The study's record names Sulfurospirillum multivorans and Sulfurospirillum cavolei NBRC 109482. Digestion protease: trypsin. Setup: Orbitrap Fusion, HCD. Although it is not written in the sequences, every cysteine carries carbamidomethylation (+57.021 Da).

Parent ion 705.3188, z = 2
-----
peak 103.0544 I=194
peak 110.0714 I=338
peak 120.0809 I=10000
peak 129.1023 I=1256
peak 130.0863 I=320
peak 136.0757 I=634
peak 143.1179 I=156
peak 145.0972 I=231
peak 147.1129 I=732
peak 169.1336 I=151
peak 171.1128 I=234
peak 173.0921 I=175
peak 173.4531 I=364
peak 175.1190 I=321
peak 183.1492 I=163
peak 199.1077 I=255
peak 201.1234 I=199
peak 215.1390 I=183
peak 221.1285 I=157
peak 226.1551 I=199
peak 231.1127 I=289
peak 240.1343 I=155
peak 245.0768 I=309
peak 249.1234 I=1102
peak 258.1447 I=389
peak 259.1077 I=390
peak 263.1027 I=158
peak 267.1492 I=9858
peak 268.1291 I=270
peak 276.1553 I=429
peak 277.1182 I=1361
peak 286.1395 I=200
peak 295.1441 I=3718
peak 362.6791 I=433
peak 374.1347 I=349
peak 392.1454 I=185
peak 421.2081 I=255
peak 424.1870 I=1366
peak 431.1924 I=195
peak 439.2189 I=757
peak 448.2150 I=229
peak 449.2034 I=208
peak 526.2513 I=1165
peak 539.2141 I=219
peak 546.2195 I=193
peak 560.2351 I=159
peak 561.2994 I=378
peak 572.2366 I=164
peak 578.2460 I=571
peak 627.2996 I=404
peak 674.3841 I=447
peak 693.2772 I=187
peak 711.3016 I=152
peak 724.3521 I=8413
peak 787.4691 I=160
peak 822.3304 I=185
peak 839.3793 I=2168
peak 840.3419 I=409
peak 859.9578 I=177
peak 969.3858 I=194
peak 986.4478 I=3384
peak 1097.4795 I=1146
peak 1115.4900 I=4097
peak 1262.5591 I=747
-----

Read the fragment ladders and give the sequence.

Precursor at m/z 705.3188 and 2+, hence neutral mass 1408.623 Da.

y-ion ladder, read starting at the C-terminus, from H2O plus a proton (19.018):
y1 147.1129: +128.0951 = K
y2 276.1553: +129.0424 = E
y3 439.2189: +163.0636 = Y
y4 526.2513: +87.0324 = S
y5 627.2996: +101.0483 = T
y6 724.3521: +97.0525 = P
y7 839.3793: +115.0272 = D
y8 986.4478: +147.0685 = F
y9 1115.4900: +129.0422 = E
y10 1262.5591: +147.0691 = F
From: last y ion; to: whole peptide (MH+); difference: 147.07 = F

b ladder, read from the N-terminal end, beginning with a proton (1.007):
b2 295.1441: +294.1368 = a gap consistent with F + F
b3 424.1870: +129.0429 = E

The peptide FFEFDPTSYEK is the match, with a theoretical mass of 1408.619 Da.

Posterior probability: 0.99
Fragment matches: imm. F at 120.0809, a2 at 267.1492, y6 at 724.3521, y9 at 1115.4900, b2 at 295.1441, y8 at 986.4478, y7 at 839.3793, b3 at 424.1870, int(FE) at 277.1182, y1-H2O at 129.1023, y4 at 526.2513, y9-H2O at 1097.4795, int(FE-CO) at 249.1234, y3 at 439.2189, y10 at 1262.5591, y1 at 147.1129, imm. Y at 136.0757, int(PTSYE) at 578.2460, y6^2 at 362.6791, y2 at 276.1553, y5 at 627.2996, int(FE-H2O) at 259.1077, y2-H2O at 258.1447, int(EFD-H2O) at 374.1347, y1-NH3 at 130.0863, int(PTS-H2O) at 268.1291, y3-H2O at 421.2081, int(PT) at 199.1077, int(PT-CO) at 171.1128, int(FEFD) at 539.2141, int(PTSY) at 449.2034, int(PTS) at 286.1395, int(EFD) at 392.1454, int(FD) at 263.1027